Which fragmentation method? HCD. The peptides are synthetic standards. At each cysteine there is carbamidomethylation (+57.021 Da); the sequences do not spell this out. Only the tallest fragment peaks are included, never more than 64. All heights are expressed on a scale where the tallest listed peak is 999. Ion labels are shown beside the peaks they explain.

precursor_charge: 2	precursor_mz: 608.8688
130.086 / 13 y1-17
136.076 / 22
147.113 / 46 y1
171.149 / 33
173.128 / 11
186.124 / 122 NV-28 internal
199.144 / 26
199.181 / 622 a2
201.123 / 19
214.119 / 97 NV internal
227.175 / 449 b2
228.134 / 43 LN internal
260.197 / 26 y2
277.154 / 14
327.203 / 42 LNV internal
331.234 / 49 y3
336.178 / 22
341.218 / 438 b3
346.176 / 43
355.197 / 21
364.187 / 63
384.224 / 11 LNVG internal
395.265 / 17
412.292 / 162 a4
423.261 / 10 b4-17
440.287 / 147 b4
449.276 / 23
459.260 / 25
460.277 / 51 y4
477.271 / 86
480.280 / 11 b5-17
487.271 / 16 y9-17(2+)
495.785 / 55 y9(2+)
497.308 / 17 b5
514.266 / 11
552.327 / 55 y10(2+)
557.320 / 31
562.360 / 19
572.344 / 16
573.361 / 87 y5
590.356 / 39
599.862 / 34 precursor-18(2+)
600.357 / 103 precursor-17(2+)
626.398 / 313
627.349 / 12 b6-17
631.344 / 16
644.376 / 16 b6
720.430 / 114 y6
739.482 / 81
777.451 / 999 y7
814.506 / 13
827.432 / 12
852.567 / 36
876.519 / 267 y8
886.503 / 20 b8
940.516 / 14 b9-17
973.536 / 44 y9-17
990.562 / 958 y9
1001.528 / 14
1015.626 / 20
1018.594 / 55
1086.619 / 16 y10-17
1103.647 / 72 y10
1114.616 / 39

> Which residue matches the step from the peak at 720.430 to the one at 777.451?
The gap amounts to 57.021; the matching residue is glycine (G) at residue mass 57.021.

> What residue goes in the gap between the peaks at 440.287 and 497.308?
Measured gap 57.021 versus residue mass 57.021: a match to glycine (G).

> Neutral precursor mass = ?
1215.723 Da, the result of (m/z minus 1.00728) times 2.

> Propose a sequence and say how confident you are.
LLNVGFLEALK 0.99

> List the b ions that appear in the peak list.
b2, b3, b4, b5, b6 and b8.

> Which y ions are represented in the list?
y1, y2, y3, y4, y5, y6, y7, y8, y9 and y10.

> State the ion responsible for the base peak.
At m/z 777.451: y7, corresponding to the last 7 residues (GFLEALK), charge 1+.

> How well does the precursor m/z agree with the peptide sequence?
Taking 608.8686 as the calculated m/z, the error equals +0.3 ppm.